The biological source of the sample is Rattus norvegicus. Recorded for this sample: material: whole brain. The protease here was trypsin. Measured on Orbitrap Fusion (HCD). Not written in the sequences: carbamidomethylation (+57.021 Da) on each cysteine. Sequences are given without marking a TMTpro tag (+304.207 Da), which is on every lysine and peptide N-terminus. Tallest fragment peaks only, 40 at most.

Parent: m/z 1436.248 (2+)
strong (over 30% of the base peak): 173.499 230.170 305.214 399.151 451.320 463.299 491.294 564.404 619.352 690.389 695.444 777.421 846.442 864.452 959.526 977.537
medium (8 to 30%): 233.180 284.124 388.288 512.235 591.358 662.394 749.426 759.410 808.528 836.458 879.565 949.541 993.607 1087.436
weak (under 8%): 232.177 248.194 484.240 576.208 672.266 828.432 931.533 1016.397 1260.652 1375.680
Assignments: 451.320 [y1 +K], 564.404 [y2 +L], 695.444 [y3 +M], 808.528 [y4 +I], 879.565 [y5 +A], 993.607 [y6 +N], 491.294 [b1 +W], 619.352 [b2 +Q], 690.389 [b3 +A], 777.421 [b4 +S], 864.452 [b5 +S], 977.537 [b6 +L], 1260.652 [b9 +PAD], 1375.680 [b10 +D], 759.410 [b4-H2O], 846.442 [b5-H2O], 959.526 [b6-H2O], 463.299 [a1], 591.358 [a2], 662.394 [a3], 749.426 [a4], 836.458 [a5], 949.541 [a6], 284.124 [internal-PAD], 399.151 [internal-PADD], 512.235 [internal-PADDL], 672.266 [internal-PADDLC], 305.214 [tag ion]
Candidate sequences:
- WQASSLPADDLCTENAIMLK (confident, 99%)
Mods: only the fixed ones | Matched intensity: 86% | Backbone bonds with an ion: 14 of 19 | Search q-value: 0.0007 | Neutral mass: 2870.481 Da